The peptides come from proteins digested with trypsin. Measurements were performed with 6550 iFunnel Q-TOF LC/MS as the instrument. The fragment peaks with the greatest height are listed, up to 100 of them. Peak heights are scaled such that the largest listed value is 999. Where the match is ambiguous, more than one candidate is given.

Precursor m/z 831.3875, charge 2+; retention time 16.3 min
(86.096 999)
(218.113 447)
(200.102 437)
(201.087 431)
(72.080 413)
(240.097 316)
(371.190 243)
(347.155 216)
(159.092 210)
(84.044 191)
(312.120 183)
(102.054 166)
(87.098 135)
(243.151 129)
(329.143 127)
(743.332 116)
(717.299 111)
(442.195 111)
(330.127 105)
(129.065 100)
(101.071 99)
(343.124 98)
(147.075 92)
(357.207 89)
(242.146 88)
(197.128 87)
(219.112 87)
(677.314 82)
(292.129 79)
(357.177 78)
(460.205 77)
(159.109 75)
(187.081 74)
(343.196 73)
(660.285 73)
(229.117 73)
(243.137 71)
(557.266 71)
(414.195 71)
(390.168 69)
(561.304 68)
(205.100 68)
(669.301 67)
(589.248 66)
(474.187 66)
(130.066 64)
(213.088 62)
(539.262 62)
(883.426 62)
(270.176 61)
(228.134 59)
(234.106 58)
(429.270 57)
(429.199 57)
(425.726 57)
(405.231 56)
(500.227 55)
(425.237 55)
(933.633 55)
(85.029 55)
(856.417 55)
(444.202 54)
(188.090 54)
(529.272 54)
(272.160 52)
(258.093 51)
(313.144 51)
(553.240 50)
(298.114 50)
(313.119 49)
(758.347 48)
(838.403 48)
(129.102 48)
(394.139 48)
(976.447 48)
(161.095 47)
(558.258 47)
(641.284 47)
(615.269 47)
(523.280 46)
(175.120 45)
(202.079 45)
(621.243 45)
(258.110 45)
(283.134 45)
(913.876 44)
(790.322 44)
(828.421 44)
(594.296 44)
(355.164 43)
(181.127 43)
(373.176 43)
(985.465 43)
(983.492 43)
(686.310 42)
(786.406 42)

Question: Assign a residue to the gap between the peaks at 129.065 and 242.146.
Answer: The separation is 113.081, consistent with leucine or isoleucine (L/I) at residue mass 113.084.

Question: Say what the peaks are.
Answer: y2 +QA (218.113), y3 +E (347.155), y7 (677.314), y10 +GIE (976.447), b2 +GA (129.065), b3 +I (242.146), b4 +E (371.190), b5 +W (557.266), b6 +E (686.310), b7 +G (743.332), b8 +I (856.417), b9 +E (985.465), y2-H2O (200.102), y2-NH3 (201.087), y3-H2O (329.143), y3-NH3 (330.127), y4-NH3 (429.199), y7-NH3 (660.285), b5-H2O (539.262), b8-H2O (838.403), a2 (101.071), a4 (343.196), a5 (529.272), a8 (828.421), internal-VE (229.117), internal-VEQ (357.177), V immonium (72.080), E-H2O immonium (84.044), L/I immonium (86.096), E immonium (102.054), W immonium (159.092), L/I immonium iso1 (87.098)

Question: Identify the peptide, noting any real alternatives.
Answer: GAIEWEGIESGSVEQA
Chance of being right: 99%
Close rivals: nothing close

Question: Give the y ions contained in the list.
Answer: y2, y3, y7 and y10.